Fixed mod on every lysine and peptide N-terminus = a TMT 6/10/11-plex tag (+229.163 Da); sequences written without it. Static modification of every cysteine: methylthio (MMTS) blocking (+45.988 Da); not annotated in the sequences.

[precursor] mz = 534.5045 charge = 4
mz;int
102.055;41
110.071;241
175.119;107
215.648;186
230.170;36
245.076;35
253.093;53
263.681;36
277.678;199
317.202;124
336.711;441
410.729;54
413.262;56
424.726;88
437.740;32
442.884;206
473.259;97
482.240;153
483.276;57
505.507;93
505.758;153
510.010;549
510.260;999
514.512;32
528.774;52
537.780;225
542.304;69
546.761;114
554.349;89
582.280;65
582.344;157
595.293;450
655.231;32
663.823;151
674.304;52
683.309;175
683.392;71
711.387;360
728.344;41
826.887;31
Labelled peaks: {"175.119": "y1", "215.648": "y3^2+", "336.711": "y5^2+", "437.740": "y7^2+", "473.259": "y8^2+", "537.780": "y9^2+", "595.293": "y10^2+", "663.823": "y11^2+", "442.884": "y11^3+", "728.344": "y12^2+", "317.202": "b1", "413.262": "y3-17", "542.304": "y4-17", "528.774": "y9-18^2+", "483.276": "b3-98", "582.344": "b4-98", "711.387": "b5-98", "424.726": "b6-98^2+", "482.240": "b7-98^2+", "546.761": "b8-98^2+", "582.280": "b9-98^2+", "683.309": "b11-98^2+", "510.010": "p-98^4+", "245.076": "DE internal", "253.093": "HD internal", "102.055": "immonium E", "110.071": "immonium H", "230.170": "whole tag", "510.260": "p-98^4+ M+1"}
Likeliest peptide: SPS[Phospho]VEHDEASDLEVRR
P(correct): 80%
Runners-up: S[Phospho]PSVEHDEASDLEVRR (20%)
Protein match: Smoothelin-like protein 2 (Smtnl2, Q8CI12) | Protein positions: 129-144 | Organism: Mus musculus

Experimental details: The sample material stems from Mus musculus. Sample conditions: strain: C57BL/6J; material: quadriceps muscle; extract: TiO2 phosphopeptide enrichment (acetyl-lysine flow-through); sex: female; mixed groups: young, aged, aged + Corylin, pooled reference. Digestion: trypsin. The mass spectrometer was Orbitrap Fusion Lumos.